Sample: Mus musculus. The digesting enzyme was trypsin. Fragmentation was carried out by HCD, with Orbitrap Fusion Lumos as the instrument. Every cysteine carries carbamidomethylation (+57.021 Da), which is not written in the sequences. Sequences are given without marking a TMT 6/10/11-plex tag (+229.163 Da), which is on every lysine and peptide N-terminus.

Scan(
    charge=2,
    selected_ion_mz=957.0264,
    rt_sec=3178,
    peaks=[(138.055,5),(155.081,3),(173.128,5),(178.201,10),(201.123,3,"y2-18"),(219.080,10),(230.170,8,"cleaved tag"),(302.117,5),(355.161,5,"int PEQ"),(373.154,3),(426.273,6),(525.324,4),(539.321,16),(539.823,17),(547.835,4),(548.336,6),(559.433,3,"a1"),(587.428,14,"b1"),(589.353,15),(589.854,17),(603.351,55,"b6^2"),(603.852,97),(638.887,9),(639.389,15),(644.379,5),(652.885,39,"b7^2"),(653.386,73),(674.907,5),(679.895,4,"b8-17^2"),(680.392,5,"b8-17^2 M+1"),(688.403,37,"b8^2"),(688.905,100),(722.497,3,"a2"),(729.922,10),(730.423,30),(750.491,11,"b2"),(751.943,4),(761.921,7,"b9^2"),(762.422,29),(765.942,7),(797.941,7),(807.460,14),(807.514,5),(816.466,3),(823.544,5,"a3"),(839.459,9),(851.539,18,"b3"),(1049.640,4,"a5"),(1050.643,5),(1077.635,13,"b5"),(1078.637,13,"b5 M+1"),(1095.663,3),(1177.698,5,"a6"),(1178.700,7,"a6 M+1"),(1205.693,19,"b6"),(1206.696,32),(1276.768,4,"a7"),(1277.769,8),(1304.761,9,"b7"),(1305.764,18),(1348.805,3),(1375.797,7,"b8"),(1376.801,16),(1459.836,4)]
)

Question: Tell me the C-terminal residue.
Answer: Threonine, T.

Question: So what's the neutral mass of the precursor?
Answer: The value is 1912.038 Da, the product of (m/z − 1.00728) and 2.

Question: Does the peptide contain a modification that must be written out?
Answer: Yes. The peptide carries the following: oxidation on M9.

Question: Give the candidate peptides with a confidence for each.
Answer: KYTPEQVAM(ox)ATVT (99%)

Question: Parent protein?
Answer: Fructose-bisphosphate aldolase B (Aldob, Q91Y97), residues 243 to 255.

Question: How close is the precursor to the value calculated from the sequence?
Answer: A theoretical m/z of 957.0263 puts the error at +0.1 ppm.

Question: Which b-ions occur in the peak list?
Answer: b1, b2, b3, b5, b6, b7, b8 and b9.